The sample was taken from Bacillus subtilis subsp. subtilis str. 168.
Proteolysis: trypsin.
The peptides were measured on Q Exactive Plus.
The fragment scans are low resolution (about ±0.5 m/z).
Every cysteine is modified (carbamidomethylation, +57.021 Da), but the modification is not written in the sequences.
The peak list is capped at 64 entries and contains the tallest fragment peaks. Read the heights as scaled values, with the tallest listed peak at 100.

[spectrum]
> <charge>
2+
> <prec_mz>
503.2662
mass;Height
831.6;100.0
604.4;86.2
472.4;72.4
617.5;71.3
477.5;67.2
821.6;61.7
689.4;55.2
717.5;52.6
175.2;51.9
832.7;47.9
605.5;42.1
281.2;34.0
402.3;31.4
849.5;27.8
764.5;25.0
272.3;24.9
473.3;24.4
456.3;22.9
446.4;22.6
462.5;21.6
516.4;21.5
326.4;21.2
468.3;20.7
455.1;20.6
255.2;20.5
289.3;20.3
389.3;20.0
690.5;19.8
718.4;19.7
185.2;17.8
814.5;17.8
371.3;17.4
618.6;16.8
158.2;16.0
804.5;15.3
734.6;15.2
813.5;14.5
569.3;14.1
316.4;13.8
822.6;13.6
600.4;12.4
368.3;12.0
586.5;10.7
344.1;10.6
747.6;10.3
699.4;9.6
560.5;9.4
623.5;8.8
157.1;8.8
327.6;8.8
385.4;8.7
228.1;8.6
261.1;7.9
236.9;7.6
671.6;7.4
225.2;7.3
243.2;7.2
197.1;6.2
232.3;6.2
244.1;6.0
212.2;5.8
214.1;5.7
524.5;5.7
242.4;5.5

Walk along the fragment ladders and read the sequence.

Neutral precursor mass: 1004.518 Da, from m/z 503.2662 at charge 2+.

From a start of water plus a proton (19.018), the y ions read from the C-terminal end:
y1 175.2: +156.2 = R
y2 289.3: +114.1 = N
y3 402.3: +113.0 = L/I
y4 516.4: +114.1 = N
y5 617.5: +101.1 = T
y6 764.5: +147.0 = F
y7 821.6: +57.1 = G
From the last y ion to the intact peptide (MH+): 183.9 = tentatively A + L/I, or P + S, order unknown

b series from the N-terminal end, starting value H+ (1.007):
b 185.2: +184.2 = tentatively A + L/I, or P + S, order unknown
b 242.4: +57.2 = G
b 389.3: +146.9 = F
b 604.4: +215.1 = tentatively K/Q + S, or N + T, order unknown
b 717.5: +113.1 = L/I
b 831.6: +114.1 = N
From the last b ion to the whole peptide (MH+, less water): 155.9 = R

Putting the steps together: [184.2 Da]GFTNLNR. This is not a full sequence. Mass does not tell L from I, so L stands for either.

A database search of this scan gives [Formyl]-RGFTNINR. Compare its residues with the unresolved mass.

184.2: [Formyl]-R, 184.096 by calculation
The peptide's calculated mass is 1004.515 Da.

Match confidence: high, 90%
Interpreted peaks: {"y1": 175.2, "y2": 289.3, "y3": 402.3, "y4": 516.4, "y5": 617.5, "y6": 764.5, "y7": 821.6, "b1": 185.2, "b2": 242.4, "b3": 389.3, "b5": 604.4, "b6": 717.5, "b7": 831.6, "y1-NH3": 158.2, "y2-NH3": 272.3, "y7-NH3": 804.5, "b2-NH3": 225.2, "b3-H2O": 371.3, "b6-H2O": 699.4, "b7-H2O": 813.5, "b7-NH3": 814.5, "b5 iso1": 605.5, "y5 iso1": 618.6, "b6 iso1": 718.4, "y7 iso1": 822.6, "b7 iso1": 832.7}